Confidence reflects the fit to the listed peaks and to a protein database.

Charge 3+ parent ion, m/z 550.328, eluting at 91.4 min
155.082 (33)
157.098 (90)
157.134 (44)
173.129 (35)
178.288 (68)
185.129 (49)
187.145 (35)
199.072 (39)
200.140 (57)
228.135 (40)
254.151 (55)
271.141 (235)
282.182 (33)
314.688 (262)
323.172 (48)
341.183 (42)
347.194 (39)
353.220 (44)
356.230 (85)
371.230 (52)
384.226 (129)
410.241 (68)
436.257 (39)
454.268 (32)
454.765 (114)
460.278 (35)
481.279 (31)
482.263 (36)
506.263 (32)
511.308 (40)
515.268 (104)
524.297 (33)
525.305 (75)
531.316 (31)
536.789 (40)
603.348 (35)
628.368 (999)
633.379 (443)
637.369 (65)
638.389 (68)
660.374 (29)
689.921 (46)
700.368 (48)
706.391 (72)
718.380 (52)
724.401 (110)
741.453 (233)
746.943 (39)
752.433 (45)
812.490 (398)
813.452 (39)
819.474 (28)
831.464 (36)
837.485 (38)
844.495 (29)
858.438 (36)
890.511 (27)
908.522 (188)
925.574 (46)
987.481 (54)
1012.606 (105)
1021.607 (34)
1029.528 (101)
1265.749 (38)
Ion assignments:
347.194  y3
460.278  y4
531.316  y5
628.368  y6
314.688  y6(2+)
741.453  y7
371.230  y7(2+)
812.490  y8
925.574  y9
1012.606  y10
1265.749  y13
633.379  y13(2+)
689.921  y14(2+)
746.943  y15(2+)
157.098  b2
271.141  b3
384.226  b4
481.279  b5
637.369  b7
724.401  b8
837.485  b9
908.522  b10
1021.607  b11
706.391  b8-18
819.474  b9-18
890.511  b10-18
356.230  a4
155.082  int(PG)
157.134  int(IA-28)
185.129  int(IA)
200.140  int(NL-28)
228.135  int(NL)
254.151  int(PGV)
282.182  int(ALP)
341.183  int(PGVS)
353.220  int(ALPA)
454.268  int(PGVSI)
482.263  int(PALAE)
525.305  int(PGVSIA)
First choice: GVNLPGVSIALPALAEK
How sure: 0.99
Molecular formula: C75H129N19O22
Matched intensity: 78%
Taxon: Escherichia coli
Residues the ladder does not order: G1-V2, G6-V7, A15-K17

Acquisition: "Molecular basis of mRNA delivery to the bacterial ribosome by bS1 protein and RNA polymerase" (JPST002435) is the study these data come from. The sample comes from Escherichia coli. Sample conditions: fraction: peptide SEC fraction 9. Enzyme used for proteolysis: trypsin. Setup: Orbitrap Fusion Lumos, HCD.